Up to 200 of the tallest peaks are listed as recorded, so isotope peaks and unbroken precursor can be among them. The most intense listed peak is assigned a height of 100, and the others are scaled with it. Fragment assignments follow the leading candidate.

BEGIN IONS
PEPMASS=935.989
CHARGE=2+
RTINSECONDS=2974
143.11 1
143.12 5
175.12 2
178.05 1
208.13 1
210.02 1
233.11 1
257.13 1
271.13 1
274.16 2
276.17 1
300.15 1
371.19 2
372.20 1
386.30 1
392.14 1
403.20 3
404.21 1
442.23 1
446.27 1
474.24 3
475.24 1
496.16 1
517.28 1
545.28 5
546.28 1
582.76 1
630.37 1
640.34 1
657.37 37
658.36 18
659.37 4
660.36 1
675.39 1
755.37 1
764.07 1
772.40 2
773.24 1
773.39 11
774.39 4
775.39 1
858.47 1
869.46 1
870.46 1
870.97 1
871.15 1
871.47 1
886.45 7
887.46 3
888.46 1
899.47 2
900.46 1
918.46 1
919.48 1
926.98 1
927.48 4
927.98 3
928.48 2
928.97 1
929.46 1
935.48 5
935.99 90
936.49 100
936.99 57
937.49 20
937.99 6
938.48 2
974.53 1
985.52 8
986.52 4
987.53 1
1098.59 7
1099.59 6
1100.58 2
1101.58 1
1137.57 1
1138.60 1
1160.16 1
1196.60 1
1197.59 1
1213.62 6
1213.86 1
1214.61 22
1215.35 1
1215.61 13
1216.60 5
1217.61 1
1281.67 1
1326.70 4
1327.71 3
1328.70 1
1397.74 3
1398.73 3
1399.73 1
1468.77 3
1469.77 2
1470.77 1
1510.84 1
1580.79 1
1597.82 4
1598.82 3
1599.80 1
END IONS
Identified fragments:
175.12 y1
276.17 y2
446.27 y4
657.37 y6
772.40 y7
1098.59 y10
1213.62 y11
1326.70 y12
1397.74 y13
1468.77 y14
1597.82 y15
870.46 y16 2+
274.16 b2
403.20 b3
474.24 b4
545.28 b5
773.39 b7
1214.61 b11
1580.79 y15-NH3
257.13 b2-NH3
640.34 b6-H2O
755.37 b7-H2O
1196.60 b11-H2O
1197.59 b11-NH3
517.28 a5
926.98 prec-H2O 2+
927.48 prec-NH3 2+
935.99 prec 2+
300.15 internal ALD
371.19 internal AALD
442.23 internal DIVN
372.20 internal AALD M+1
404.21 b3 M+1
475.24 b4 M+1
546.28 b5 M+1
774.39 b7 M+1
775.39 b7 M+2
870.97 y16 2+ M+1
871.47 y16 2+ M+2
927.98 prec-NH3 2+ M+1
928.48 prec-NH3 2+ M+2
936.49 prec 2+ M+1
936.99 prec 2+ M+2
937.49 prec 2+ M+3
1099.59 y10 M+1
1100.58 y10 M+2
1101.58 y10 M+3
1215.61 b11 M+1
1216.60 b11 M+2
1217.61 b11 M+3
1469.77 y14 M+1
1470.77 y14 M+2
1598.82 y15 M+1
Best candidate: MK(+14.02)EAALDIVNDPNGITR 0.90
Elemental formula: C79H135N23O27S; Calculated monoisotopic mass: 1869.9618 Da; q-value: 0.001; Precursor neutral mass: 1869.963 Da; Stretches of unproven order: I8-N10, P12-N13, G14-I15

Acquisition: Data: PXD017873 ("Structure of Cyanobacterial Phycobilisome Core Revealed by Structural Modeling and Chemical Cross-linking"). Taxonomy: Synechocystis sp. PCC 6803 substr. GT-S. Experimental condition: treatment: BS3 chemical cross-linking. Proteolysis was carried out with trypsin. The instrument used was Q Exactive HF.